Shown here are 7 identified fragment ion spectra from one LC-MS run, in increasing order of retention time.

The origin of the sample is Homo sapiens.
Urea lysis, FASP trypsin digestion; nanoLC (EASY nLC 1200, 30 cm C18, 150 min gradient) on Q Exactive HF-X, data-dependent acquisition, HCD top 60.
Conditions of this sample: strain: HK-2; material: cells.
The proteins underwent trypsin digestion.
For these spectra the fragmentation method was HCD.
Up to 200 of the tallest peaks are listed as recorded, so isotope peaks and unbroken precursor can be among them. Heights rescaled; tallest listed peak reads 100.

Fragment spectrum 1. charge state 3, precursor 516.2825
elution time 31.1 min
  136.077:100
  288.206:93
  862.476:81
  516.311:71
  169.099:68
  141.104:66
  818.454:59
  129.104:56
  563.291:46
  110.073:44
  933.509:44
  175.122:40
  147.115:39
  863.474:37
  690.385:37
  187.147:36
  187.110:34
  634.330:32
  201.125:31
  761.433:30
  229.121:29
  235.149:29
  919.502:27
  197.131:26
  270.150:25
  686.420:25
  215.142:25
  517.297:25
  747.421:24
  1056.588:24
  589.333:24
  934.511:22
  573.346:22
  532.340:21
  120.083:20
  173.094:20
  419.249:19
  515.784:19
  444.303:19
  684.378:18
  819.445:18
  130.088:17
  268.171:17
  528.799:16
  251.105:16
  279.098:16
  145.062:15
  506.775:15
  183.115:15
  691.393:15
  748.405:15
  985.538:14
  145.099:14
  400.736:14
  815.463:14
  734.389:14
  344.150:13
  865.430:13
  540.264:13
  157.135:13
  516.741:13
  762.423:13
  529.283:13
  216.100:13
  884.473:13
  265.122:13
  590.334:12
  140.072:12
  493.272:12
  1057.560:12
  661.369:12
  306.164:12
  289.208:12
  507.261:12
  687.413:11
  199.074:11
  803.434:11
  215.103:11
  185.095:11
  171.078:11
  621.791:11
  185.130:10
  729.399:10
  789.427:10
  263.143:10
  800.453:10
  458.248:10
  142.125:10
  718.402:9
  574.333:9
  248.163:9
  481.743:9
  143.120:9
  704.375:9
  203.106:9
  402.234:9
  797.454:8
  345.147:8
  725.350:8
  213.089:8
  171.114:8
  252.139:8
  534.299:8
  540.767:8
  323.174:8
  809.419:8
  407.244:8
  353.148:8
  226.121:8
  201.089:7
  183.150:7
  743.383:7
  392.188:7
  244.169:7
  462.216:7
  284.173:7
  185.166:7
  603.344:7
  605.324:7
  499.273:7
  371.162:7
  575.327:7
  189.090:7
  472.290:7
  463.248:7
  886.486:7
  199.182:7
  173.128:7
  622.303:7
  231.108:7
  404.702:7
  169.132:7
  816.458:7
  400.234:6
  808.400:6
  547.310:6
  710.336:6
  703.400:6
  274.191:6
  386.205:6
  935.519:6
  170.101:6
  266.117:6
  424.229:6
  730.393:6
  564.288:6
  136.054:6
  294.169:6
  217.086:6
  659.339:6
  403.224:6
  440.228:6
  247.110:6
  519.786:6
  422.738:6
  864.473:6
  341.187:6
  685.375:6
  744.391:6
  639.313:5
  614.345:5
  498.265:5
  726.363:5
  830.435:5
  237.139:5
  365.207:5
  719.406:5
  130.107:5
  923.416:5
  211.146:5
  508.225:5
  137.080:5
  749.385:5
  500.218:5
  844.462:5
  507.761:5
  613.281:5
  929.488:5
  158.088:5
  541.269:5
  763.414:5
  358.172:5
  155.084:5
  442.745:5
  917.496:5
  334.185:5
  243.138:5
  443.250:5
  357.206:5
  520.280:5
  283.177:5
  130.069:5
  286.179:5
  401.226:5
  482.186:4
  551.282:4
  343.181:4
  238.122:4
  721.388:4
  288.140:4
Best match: LDYVATSIHEAVTK, highly likely, 95%
Elemental formula: C69H111N17O23
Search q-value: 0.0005
From protein: Aspartate aminotransferase, cytoplasmic (GOT1, P17174)
Ions assigned: 110.07 = immonium H | 129.10 = y1-H2O | 130.09 = y1-NH3 | 130.11 = y1-H2O iso1 | 136.08 = immonium Y | 137.08 = immonium Y iso1 | 147.12 = y1 | 201.13 = a2 | 229.12 = b2 | 248.16 = y2 | 392.19 = b3 | 442.75 = y8(2+) | 443.25 = y8(2+) iso1 | 493.27 = y9(2+) | 519.79 = y10-H2O(2+) | 520.28 = y10-NH3(2+) | 528.80 = y10(2+) | 547.31 = y5 | 684.38 = y6 | 685.38 = y6 iso1 | 797.45 = y7 | 884.47 = y8 | 985.54 = y9 | 1056.59 = y10

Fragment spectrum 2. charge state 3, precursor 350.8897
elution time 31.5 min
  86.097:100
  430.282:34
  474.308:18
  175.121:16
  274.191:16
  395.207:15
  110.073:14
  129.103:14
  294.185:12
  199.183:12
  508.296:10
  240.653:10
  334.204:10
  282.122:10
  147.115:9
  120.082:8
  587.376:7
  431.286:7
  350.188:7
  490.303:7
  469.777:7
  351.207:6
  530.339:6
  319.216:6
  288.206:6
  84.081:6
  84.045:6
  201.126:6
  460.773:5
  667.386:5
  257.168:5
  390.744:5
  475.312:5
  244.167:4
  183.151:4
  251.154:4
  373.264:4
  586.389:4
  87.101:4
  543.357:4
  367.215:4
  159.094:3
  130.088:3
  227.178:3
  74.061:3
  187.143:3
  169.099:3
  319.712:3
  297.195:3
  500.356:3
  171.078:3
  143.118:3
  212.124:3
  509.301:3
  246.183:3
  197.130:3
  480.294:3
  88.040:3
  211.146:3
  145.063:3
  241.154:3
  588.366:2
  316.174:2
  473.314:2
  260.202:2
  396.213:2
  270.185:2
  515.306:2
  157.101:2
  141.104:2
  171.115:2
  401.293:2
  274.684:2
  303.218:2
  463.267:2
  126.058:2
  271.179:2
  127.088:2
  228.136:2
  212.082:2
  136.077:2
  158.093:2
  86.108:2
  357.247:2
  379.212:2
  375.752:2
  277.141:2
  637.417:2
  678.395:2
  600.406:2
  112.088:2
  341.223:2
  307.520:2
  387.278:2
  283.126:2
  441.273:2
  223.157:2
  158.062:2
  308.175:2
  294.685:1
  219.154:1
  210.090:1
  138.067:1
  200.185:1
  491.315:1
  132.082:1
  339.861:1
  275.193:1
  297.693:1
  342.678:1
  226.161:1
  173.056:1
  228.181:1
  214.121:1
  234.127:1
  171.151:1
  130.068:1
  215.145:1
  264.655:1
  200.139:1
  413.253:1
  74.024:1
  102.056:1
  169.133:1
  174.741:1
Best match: SGHLLLGVVR, almost certain, 99%
Elemental formula: C47H83N15O12
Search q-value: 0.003
Ions assigned: 86.10 = immonium L/I | 87.10 = immonium L/I iso1 | 110.07 = immonium H | 112.09 = immonium R-NH3 | 129.10 = int. GV-CO | 143.12 = int. LG-CO | 145.06 = b2 | 157.10 = int. GV | 158.09 = y1-NH3 | 171.12 = int. LG | 175.12 = y1 | 199.18 = int. LL-CO | 200.19 = int. LL-CO iso1 | 223.16 = int. HL-CO | 227.18 = int. LL | 228.18 = int. LL iso1 | 251.15 = int. HL | 257.17 = y2-NH3 | 270.19 = int. LGV | 274.19 = y2 | 275.19 = y2 iso1 | 282.12 = b3 | 283.13 = b3 iso1 | 308.18 = int. GHL | 367.22 = a4 | 373.26 = y3 | 395.21 = b4 | 396.21 = b4 iso1 | 413.25 = y4-NH3 | 430.28 = y4 | 431.29 = y4 iso1 | 508.30 = b5 | 509.30 = b5 iso1 | 678.40 = b7

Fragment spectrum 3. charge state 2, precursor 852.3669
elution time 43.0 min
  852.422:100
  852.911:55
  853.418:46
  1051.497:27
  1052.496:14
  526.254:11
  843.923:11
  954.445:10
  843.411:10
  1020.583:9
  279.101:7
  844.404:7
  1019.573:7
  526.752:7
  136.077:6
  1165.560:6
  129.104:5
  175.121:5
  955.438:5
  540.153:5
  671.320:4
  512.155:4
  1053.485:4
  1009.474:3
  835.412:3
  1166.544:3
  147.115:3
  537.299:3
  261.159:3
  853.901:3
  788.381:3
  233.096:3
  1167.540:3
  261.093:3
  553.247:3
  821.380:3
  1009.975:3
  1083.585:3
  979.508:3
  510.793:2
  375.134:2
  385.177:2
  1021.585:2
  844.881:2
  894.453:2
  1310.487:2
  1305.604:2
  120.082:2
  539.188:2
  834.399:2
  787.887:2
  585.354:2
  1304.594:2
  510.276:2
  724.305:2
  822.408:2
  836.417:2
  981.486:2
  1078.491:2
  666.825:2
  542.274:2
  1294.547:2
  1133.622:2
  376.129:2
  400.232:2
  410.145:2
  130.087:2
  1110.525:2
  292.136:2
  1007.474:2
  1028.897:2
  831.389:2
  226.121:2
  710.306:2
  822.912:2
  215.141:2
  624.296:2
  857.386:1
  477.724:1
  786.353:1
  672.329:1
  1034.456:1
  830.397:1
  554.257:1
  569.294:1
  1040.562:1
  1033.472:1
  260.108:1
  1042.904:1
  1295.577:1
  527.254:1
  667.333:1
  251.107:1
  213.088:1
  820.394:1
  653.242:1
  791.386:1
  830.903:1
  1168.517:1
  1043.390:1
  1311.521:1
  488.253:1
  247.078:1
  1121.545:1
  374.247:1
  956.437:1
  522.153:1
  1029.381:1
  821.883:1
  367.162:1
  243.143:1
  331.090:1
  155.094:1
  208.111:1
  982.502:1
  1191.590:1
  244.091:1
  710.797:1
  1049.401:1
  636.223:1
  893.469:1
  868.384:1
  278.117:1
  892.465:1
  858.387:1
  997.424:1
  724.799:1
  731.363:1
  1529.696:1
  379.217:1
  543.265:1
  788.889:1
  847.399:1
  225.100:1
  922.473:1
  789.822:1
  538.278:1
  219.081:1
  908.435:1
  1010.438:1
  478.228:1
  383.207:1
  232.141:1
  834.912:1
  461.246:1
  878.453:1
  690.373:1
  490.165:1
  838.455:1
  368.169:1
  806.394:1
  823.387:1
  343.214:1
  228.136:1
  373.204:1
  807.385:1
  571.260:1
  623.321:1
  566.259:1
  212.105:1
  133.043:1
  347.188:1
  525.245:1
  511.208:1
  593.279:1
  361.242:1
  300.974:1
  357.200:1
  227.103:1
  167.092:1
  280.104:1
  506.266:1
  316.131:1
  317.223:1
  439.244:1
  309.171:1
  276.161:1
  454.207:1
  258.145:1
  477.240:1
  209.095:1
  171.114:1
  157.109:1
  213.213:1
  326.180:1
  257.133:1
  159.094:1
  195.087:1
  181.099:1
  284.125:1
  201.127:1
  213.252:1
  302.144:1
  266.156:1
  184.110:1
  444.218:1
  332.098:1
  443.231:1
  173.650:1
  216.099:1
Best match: YDMENPPADEYFGR, almost certain, 99%
Elemental formula: C75H102N18O26S
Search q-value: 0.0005
From protein: Lipoma-preferred partner (LPP, Q93052)
Ions assigned: 120.08 = immonium F | 136.08 = immonium Y | 157.11 = y1-H2O | 175.12 = y1 | 232.14 = y2 | 251.11 = a2 | 261.09 = b2-H2O | 279.10 = b2 | 280.10 = b2 iso1 | 379.22 = y3 | 410.15 = b3 | 477.72 = y8(2+) | 478.23 = y8(2+) iso1 | 490.17 = int. DMEN | 525.25 = y4-NH3 | 526.25 = y9(2+) | 526.75 = y9(2+) iso1 | 527.25 = y9(2+) iso2 | 539.19 = b4 | 542.27 = y4 | 653.24 = b5 | 671.32 = y5 | 672.33 = y5 iso1 | 786.35 = y6 | 857.39 = y7 | 858.39 = y7 iso1 | 954.45 = y8 | 1033.47 = y9-H2O | 1034.46 = y9-NH3 | 1051.50 = y9 | 1052.50 = y9 iso1 | 1165.56 = y10

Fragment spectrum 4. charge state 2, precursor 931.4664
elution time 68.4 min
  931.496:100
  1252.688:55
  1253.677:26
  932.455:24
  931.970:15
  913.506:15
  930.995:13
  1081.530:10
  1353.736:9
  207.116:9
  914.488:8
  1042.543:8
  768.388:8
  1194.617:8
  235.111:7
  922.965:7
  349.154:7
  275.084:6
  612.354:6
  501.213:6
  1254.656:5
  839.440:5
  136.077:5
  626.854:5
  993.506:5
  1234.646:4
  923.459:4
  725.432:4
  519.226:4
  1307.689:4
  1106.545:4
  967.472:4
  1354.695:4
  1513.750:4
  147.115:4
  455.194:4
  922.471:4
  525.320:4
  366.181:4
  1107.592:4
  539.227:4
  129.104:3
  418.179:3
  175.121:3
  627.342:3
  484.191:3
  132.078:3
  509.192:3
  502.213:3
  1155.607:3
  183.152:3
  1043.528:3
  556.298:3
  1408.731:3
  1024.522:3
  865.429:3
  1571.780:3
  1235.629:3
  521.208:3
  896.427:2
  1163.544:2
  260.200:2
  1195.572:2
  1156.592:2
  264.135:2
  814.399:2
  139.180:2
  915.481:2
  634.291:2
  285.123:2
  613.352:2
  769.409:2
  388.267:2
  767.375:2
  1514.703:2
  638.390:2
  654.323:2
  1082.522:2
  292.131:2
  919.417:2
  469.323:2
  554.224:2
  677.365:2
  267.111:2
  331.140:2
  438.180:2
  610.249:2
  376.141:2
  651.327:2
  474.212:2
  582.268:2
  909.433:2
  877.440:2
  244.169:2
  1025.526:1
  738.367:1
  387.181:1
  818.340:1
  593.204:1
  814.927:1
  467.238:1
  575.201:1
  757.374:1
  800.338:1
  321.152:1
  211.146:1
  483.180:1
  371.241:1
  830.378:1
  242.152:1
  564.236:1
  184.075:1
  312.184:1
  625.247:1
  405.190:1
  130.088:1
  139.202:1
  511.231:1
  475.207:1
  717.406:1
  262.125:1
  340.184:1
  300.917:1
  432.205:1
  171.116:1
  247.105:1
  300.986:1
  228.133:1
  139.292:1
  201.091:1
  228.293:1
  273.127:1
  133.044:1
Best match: SFNC[Carbamidomethyl]TPIEGMLSHQLK, almost certain, 99%
Elemental formula: C80H128N22O25S2
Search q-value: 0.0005
From protein: Proliferation-associated protein 2G4 (PA2G4, Q9UQ80)
Ions assigned: 129.10 = y1-H2O | 130.09 = y1-NH3 | 133.04 = immonium C(cam) | 147.12 = y1 | 183.15 = int. PI-CO | 207.12 = a2 | 211.15 = int. PI | 235.11 = b2 | 242.15 = int. QL | 260.20 = y2 | 275.08 = int. NC[Carbamidomethyl] | 321.15 = a3 | 331.14 = b3-H2O | 349.15 = b3 | 388.27 = y3 | 509.19 = b4 | 525.32 = y4 | 593.20 = b5-NH3 | 612.35 = y5 | 613.35 = y5 iso1 | 626.85 = y11(2+) | 677.37 = y12(2+) | 725.43 = y6 | 757.37 = y13(2+) | 814.40 = y14(2+) | 839.44 = y7-NH3 | 913.51 = y8 | 922.47 = precursor-H2O(2+) | 922.97 = precursor-NH3(2+) | 923.46 = precursor-NH3(2+) iso1 | 1024.52 = y9-H2O | 1025.53 = y9-H2O iso1 | 1042.54 = y9 | 1155.61 = y10 | 1234.65 = y11-H2O | 1235.63 = y11-NH3 | 1252.69 = y11 | 1353.74 = y12 | 1513.75 = y13

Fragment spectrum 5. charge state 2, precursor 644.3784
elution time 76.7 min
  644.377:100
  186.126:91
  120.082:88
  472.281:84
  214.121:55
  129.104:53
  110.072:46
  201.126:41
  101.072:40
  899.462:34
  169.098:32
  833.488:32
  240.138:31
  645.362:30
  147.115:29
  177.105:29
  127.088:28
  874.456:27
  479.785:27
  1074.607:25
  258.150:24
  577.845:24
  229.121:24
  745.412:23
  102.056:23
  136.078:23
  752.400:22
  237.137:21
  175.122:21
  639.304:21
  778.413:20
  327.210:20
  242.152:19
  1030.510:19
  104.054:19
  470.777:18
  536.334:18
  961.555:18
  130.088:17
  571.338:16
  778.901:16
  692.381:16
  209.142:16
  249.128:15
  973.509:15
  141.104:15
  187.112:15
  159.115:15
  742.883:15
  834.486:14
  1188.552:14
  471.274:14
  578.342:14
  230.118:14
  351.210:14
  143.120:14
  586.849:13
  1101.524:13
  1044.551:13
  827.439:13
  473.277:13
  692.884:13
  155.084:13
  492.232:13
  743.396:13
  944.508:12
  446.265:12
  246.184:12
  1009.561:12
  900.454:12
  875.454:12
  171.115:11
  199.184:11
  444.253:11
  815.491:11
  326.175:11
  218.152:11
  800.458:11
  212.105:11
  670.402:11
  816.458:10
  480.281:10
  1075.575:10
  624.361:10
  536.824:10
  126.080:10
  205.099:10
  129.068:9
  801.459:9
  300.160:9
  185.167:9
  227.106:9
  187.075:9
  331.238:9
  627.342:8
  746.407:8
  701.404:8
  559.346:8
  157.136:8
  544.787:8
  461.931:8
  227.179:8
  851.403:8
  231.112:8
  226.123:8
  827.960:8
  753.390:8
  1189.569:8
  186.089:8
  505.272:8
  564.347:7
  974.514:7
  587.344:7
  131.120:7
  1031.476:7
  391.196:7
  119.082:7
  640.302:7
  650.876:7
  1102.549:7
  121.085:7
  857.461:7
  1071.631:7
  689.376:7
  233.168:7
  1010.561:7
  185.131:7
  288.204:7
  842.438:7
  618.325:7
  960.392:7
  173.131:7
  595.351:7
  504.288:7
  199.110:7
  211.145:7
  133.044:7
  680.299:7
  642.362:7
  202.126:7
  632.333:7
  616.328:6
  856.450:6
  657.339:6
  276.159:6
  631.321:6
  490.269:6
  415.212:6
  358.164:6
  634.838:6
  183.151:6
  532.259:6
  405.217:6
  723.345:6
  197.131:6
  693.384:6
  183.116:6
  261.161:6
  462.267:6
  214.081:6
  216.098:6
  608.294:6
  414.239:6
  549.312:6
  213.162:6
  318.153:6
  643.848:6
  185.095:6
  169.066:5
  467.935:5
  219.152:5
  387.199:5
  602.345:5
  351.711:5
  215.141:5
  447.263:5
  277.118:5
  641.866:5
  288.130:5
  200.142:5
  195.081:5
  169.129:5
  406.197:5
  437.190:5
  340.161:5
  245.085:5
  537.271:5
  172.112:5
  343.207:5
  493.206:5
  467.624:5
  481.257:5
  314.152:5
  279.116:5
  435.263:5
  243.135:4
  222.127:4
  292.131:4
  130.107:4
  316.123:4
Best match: NVLQYVVPEVK, almost certain, 99%
Elemental formula: C60H98N14O17
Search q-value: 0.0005
From protein: Eukaryotic translation initiation factor 3 subunit A (EIF3A, Q14152)
Ions assigned: 101.07 = immonium Q | 102.06 = immonium E | 129.10 = y1-H2O | 130.09 = y1-NH3 | 130.11 = y1-H2O iso1 | 136.08 = immonium Y | 147.12 = y1 | 186.13 = a2 | 214.12 = b2 | 246.18 = y2 | 326.18 = int. VPE | 327.21 = b3 | 405.22 = int. LQY | 472.28 = y4 | 490.27 = int. QYVV | 504.29 = int. VLQY | 571.34 = y5 | 618.33 = b5 | 644.38 = precursor(2+) | 816.46 = b7 | 833.49 = y7 | 834.49 = y7 iso1 | 944.51 = y8-NH3 | 961.56 = y8 | 1074.61 = y9

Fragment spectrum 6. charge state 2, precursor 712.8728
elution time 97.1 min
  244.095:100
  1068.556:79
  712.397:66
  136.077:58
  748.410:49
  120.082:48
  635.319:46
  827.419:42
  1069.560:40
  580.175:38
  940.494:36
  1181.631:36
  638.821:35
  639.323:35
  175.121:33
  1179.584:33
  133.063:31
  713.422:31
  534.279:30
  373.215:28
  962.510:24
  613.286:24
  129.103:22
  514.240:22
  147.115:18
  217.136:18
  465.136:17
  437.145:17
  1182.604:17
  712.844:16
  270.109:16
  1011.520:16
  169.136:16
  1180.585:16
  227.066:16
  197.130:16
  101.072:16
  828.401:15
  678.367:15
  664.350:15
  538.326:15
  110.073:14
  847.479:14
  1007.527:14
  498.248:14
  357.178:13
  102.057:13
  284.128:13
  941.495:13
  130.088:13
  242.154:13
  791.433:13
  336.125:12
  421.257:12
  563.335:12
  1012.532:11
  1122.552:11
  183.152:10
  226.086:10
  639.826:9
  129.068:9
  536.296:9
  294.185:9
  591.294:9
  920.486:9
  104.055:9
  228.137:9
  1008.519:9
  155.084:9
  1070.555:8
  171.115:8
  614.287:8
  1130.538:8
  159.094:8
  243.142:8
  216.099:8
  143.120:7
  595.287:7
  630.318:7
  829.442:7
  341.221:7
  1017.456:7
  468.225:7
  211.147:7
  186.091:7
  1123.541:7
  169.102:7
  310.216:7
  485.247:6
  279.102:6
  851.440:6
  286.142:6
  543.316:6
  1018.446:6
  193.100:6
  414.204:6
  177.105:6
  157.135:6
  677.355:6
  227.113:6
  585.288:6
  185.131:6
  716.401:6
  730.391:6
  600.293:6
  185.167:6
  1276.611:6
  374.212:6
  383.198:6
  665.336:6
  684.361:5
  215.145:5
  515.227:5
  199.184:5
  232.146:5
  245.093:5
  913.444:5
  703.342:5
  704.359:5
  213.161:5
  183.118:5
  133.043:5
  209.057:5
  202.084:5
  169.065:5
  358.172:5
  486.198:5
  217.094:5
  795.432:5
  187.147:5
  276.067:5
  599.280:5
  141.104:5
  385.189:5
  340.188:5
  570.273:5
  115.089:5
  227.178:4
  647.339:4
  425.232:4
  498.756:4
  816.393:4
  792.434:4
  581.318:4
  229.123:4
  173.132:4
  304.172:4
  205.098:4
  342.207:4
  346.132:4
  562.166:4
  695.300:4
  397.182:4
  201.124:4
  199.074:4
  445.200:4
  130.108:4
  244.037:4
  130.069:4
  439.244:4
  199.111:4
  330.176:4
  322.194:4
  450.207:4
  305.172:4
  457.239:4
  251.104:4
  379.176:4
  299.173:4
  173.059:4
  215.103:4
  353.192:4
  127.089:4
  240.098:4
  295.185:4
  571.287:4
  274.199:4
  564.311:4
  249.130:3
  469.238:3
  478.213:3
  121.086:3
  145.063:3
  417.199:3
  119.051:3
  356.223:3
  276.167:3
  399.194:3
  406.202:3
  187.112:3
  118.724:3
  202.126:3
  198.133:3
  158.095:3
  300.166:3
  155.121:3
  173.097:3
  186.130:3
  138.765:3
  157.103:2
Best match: DQLGALYQDFVR, almost certain, 99%
Elemental formula: C64H97N17O20
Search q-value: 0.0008
From protein: Gamma-enolase (ENO2, P09104)
Ions assigned: 101.07 = immonium Q | 120.08 = immonium F | 121.09 = immonium F iso1 | 136.08 = immonium Y | 158.10 = y1-NH3 | 175.12 = y1 | 216.10 = a2 | 226.09 = b2-H2O | 227.07 = b2-NH3 | 242.15 = int. LGA | 244.10 = b2 | 299.17 = int. QLG | 357.18 = b3 | 397.18 = b4-NH3 | 414.20 = b4 | 421.26 = y3 | 485.25 = b5 | 536.30 = y4 | 664.35 = y5 | 704.36 = precursor-NH3(2+) | 827.42 = y6 | 940.49 = y7 | 941.50 = y7 iso1 | 1011.52 = y8 | 1012.53 = y8 iso1 | 1068.56 = y9 | 1069.56 = y9 iso1 | 1070.56 = y9 iso2 | 1181.63 = y10

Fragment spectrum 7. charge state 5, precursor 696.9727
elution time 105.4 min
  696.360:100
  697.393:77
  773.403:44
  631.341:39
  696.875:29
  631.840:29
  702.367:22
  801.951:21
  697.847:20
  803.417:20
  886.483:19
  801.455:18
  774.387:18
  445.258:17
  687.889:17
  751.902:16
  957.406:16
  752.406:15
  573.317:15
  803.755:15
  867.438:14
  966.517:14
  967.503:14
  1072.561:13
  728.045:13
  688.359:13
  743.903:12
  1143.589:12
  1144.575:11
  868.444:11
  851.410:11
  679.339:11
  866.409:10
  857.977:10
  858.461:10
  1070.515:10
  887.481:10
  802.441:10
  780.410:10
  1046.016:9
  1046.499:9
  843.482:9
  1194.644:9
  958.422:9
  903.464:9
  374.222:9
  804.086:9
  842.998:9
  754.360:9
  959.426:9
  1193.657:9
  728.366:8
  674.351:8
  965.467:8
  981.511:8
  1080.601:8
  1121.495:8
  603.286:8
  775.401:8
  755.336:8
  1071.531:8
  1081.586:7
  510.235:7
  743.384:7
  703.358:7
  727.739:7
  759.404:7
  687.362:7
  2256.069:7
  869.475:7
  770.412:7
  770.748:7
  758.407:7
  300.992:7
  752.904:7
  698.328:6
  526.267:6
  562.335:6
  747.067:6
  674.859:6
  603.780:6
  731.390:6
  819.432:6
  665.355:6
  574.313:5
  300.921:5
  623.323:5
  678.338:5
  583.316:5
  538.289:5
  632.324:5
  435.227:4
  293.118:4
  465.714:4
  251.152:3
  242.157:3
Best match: VQVQDHLFLIPVPHSSDTHSVAWLAEQAAQR via the M+1 peak, highly likely, 90%
Elemental formula: C156H239N45O46
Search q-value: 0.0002
From protein: Tonsoku-like protein (TONSL, Q96HA7)
Ions assigned: 374.22 = y3 | 435.23 = y8-NH3(2+) | 445.26 = y4 | 573.32 = y5 | 665.36 = y12(2+) | 702.37 = y6 | 773.40 = y7 | 775.40 = y14-H2O(2+) | 802.44 = b7-H2O | 803.42 = b22(3+) | 803.76 = b22(3+) iso1 | 804.09 = b22(3+) iso2 | 886.48 = y8 | 887.48 = y8 iso1 | 967.50 = b8 | 1046.02 = y19(2+) | 1072.56 = y9 | 1080.60 = b9 | 1143.59 = y10 | 1193.66 = b10